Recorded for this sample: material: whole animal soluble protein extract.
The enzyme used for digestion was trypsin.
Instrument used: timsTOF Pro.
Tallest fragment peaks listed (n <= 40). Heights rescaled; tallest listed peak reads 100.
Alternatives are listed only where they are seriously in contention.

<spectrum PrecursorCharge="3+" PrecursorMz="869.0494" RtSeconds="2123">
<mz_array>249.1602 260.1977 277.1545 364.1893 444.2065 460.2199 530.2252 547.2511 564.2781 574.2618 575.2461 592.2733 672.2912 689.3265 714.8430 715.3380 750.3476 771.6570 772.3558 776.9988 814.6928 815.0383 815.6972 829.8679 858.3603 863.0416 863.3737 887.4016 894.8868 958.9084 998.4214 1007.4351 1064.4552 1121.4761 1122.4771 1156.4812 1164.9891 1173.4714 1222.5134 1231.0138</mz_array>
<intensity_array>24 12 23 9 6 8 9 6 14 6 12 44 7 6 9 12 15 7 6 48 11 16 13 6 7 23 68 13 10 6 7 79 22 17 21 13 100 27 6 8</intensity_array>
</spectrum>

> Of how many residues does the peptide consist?
22 residues long.

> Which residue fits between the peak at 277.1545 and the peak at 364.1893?
They sit 87.0348 apart, and that matches serine (S) (residue mass 87.0320).

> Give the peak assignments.
249.1602	a2+
260.1977	y2+
277.1545	b2+
364.1893	b3+
444.2065	y7++
460.2199	b4-H2O+
564.2781	a5+
574.2618	b5-H2O+
575.2461	b5-NH3+
592.2733	b5+
672.2912	b6-NH3+
689.3265	b6+
714.8430	y12++
715.3380	y12++ M+1
750.3476	y6+
772.3558	y13++
776.9988	y20+++
814.6928	y21+++
829.8679	y14++
863.0416	p-H2O+++
863.3737	p-NH3+++
887.4016	y7+
958.9084	y16++
998.4214	y17-H2O++
1007.4351	y17++
1064.4552	y18++
1121.4761	y19++
1156.4812	y20-NH3++
1164.9891	y20++
1173.4714	b20++

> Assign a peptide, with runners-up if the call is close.
YLSNNPEEDDHGTVFHQC[+57.0215]SDIK
Confidence: 99%